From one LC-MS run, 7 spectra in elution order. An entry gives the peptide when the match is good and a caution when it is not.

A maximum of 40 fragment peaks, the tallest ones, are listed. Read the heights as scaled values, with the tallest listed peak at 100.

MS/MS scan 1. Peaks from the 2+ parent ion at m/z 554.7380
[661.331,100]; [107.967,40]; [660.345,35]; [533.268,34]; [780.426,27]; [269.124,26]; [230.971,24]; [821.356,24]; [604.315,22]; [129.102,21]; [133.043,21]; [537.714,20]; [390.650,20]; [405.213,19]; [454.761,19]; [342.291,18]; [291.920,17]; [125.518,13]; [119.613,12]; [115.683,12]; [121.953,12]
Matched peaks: 133.043 (imm C(cam)), 405.213 (y3), 533.268 (y4), 604.315 (y5), 661.331 (y6), 821.356 (y7)
Match: EGTC(+57.02)GAQTQ(+0.98)R, probability 85%; else EGTC(+57.02)GAQ(+0.98)TQR, probability 10%
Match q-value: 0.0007; Neutral mass: 1107.461 Da; Stretches of unproven order: E1-T3, T8-R10

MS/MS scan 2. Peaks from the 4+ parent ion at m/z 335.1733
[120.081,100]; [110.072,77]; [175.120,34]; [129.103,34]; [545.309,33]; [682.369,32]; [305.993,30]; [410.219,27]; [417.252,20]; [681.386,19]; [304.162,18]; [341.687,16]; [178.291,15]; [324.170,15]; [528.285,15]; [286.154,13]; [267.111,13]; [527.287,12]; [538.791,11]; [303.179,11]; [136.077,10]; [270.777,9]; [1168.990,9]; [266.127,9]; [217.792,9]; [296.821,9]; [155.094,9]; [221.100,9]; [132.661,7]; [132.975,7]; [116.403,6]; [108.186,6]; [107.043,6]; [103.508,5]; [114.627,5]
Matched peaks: 110.072 (imm H), 120.081 (imm F), 175.120 (y1), 266.127 (int. HQ), 267.111 (int. EH), 286.154 (y2-H2O), 304.162 (y2), 341.687 (y5(2+)), 410.219 (y6(2+)), 417.252 (y3), 528.285 (y4-NH3), 538.791 (y8(2+)), 545.309 (y4), 682.369 (y5)
Match: NFKEHHQLQ(+0.98)R, probability 80%; else NFKEHHQ(+0.98)LQR, probability 10%
Neutral mass: 1336.664 Da

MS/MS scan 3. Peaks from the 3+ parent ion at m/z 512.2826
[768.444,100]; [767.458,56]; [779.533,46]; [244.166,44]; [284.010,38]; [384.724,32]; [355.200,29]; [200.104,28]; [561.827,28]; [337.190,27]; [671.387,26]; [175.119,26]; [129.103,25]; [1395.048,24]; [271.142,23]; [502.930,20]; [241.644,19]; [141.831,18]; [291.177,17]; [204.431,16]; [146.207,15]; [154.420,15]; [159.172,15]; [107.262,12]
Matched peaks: 175.119 (y1), 200.104 (b2), 271.142 (b3), 355.200 (int. PASV), 384.724 (y7(2+)), 671.387 (y6), 768.444 (y7)
Match: AQAAAPASVPAQ(+0.98)APKR, probability 85%; else something else, probability 15%
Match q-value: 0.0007; Neutral mass: 1533.826 Da; Stretches of unproven order: A1-Q2, A4-V9, A11-K15

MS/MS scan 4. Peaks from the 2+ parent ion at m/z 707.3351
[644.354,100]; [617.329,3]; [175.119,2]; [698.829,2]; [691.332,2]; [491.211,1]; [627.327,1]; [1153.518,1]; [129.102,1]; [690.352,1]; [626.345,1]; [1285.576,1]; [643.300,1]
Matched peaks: 129.102 (y1-H2O), 698.829 (precursor-NH3(2+)), 1153.518 (b11), 1285.576 (y12)
Match: KGTVEGFEPADNK with a sodium ion in place of a proton (+21.982 Da) (unlocalised), probability 40%; else something else, probability 60%
Neutral mass: 1412.656 Da

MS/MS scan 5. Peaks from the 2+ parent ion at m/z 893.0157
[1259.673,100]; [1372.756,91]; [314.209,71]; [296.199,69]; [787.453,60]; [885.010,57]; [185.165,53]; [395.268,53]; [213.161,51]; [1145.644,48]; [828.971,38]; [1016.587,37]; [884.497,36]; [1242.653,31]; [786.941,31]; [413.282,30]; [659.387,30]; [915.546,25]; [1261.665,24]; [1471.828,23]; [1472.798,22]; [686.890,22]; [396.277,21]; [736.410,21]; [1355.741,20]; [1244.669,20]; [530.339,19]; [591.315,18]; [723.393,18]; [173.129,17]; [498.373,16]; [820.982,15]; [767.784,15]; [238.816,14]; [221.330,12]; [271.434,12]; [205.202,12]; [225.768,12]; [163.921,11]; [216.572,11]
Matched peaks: 185.165 (a2), 213.161 (b2), 296.199 (b3-H2O), 314.209 (b3), 395.268 (b4-H2O), 413.282 (b4), 530.339 (y4), 659.387 (y5), 686.890 (y11(2+)), 736.410 (y12(2+)), 786.941 (y13(2+)), 884.497 (precursor-NH3(2+)), 915.546 (y7), 1016.587 (y8), 1145.644 (y9), 1242.653 (y10-NH3), 1259.673 (y10), 1355.741 (y11-NH3), 1372.756 (y11), 1471.828 (y12)
Match: VLTVINQ(+0.98)TQKENLRK, probability 98%
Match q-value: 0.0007; Neutral mass: 1784.017 Da; Stretches of unproven order: V1-L2, Q9-K10, N12-K15

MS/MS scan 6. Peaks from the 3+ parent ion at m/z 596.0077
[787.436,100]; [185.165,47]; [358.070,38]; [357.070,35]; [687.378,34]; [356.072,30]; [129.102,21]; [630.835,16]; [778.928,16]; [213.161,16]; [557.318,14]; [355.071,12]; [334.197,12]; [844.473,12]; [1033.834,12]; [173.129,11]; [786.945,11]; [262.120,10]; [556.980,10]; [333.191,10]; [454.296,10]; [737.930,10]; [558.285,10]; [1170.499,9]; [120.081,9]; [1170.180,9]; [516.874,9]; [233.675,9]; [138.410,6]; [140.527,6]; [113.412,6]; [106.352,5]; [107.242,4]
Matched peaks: 262.120 (a3), 687.378 (y6)
Match: M(+15.99)AARLLGRLTPTNTVR, probability 30%; else something else, probability 70%
Neutral mass: 1785.001 Da

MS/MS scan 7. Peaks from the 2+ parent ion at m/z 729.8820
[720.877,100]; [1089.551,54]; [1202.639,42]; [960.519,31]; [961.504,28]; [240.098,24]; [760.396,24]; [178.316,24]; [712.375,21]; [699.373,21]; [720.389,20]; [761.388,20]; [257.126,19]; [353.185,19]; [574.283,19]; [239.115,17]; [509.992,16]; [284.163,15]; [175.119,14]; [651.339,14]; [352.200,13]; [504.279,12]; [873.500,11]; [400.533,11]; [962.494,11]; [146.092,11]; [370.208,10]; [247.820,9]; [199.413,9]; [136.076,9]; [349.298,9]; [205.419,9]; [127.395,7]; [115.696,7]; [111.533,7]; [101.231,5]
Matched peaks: 175.119 (y1), 239.115 (b2-H2O), 240.098 (b2-NH3), 257.126 (b2), 352.200 (b3-H2O), 353.185 (b3-NH3), 370.208 (b3), 504.279 (y4), 699.373 (b6), 720.877 (precursor-H2O(2+)), 760.396 (y6), 960.519 (y8), 1089.551 (y9), 1202.639 (y10)
Match: QQIQ(+0.98)SIQQSIER, probability 75%; else QQIQSIQ(+0.98)QSIER, probability 10%; else QQIQSIQQ(+0.98)SIER, probability 10%
Neutral mass: 1457.749 Da

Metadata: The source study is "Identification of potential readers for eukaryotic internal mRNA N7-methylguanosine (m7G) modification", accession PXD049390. The sample was taken from Homo sapiens. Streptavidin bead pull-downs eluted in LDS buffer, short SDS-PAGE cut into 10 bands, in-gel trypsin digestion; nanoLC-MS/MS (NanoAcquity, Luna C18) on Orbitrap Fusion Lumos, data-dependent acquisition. Conditions of this sample: strain: HepG2; material: cell lysate; extract: biotinylated RNA probe streptavidin pull-down; fraction: gel band 08. Proteins were subjected to digestion with trypsin. The mass spectrometer was Orbitrap Fusion Lumos.